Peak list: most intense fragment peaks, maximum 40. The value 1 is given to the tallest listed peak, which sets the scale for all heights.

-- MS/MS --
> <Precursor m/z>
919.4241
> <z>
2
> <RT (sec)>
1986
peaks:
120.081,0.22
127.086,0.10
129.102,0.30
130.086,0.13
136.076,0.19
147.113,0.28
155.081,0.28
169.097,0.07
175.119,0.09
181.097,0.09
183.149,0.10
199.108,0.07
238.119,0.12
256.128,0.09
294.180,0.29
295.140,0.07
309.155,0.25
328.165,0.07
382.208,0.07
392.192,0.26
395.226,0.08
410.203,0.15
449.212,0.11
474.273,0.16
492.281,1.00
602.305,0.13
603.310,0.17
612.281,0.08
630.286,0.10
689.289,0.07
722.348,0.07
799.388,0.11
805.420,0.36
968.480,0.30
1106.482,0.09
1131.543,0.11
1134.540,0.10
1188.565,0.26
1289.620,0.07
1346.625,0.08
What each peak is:
492.28 → y4
805.42 → y7
129.10 → y1-H2O
968.48 → y8
294.18 → y2
147.11 → y1
155.08 → int(PG)
1188.57 → y10
309.16 → int(PGPG)
120.08 → Imm-F
136.08 → Imm-Y
603.31 → y5-NH3
474.27 → y4-H2O
410.20 → int(PGPGT)
130.09 → y1-NH3
238.12 → int(PGT-H2O)
1131.54 → y9
799.39 → y15++
127.09 → int(PG-CO)
256.13 → int(PGT)
181.10 → int(PT-H2O)
395.23 → y3
1346.63 → y12
199.11 → int(PT)
689.29 → b8-H2O
1289.62 → y11
722.35 → y13++
ID: [Gln->pyro-Glu]-QEPGPGTGYYGQQPTFK
Conf.: 99%
Calculated mass: 1836.8319 Da | Backbone bonds with an ion: 12 of 16 | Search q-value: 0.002 | Measured neutral mass: 1836.834 Da

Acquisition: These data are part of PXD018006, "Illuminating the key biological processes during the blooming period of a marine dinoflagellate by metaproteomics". The sample originates from Prorocentrum donghaiense. Conditions of this sample: material: cells (field phytoplankton); setting: coastal sea, dinoflagellate bloom area; extract: tryptic peptides, high-pH reversed-phase fraction. Digestion enzyme: trypsin. The peptide ions were fragmented by HCD; the mass spectrometer was Q Exactive HF.